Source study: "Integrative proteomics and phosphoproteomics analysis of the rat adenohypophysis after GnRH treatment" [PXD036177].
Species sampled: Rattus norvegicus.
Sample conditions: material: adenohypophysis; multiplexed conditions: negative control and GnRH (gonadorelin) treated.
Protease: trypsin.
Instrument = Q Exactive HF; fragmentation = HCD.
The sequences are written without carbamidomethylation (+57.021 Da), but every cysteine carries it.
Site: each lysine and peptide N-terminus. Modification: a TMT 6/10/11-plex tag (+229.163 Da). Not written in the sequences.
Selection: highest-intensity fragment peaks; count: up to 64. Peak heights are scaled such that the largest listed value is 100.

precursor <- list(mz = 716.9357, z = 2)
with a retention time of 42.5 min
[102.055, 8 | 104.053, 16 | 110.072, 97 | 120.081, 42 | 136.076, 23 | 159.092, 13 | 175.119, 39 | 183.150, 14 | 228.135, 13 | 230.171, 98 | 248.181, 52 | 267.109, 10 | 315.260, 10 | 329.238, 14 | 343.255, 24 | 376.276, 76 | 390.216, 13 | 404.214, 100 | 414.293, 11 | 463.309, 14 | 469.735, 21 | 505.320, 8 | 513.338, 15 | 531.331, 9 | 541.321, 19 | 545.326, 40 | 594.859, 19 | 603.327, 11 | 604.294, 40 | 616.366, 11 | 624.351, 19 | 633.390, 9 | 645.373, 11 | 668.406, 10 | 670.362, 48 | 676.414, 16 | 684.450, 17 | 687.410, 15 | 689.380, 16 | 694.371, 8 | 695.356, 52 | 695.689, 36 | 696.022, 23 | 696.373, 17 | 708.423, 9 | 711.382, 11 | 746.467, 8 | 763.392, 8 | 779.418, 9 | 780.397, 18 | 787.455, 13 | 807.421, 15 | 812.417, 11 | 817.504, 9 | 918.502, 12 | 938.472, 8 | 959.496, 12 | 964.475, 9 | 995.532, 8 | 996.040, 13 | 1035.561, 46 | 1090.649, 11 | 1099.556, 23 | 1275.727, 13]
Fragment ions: 102.055 imm(E); 104.053 imm(M); 230.171 tag ion; 315.260 a1+; 343.255 b1+; 376.276 y1+; 414.293 b2+; 505.320 y2+; 545.326 b3+; 616.366 b4+; 633.390 y3+; 687.410 b5+; 708.423 p-NH3++; 746.467 y4+; 817.504 y5+
Top candidate: LAMAALQEK (firm, 99%)
Modifications: only the fixed ones; Molecular formula: C58[13C]8H115N13[15N]2O17S; Calculated monoisotopic mass: 1431.8525 Da; Mass error: +3.0 ppm; Share of listed intensity explained: 24%; Cleavages seen: 8 of 8; Measured neutral mass: 1431.857 Da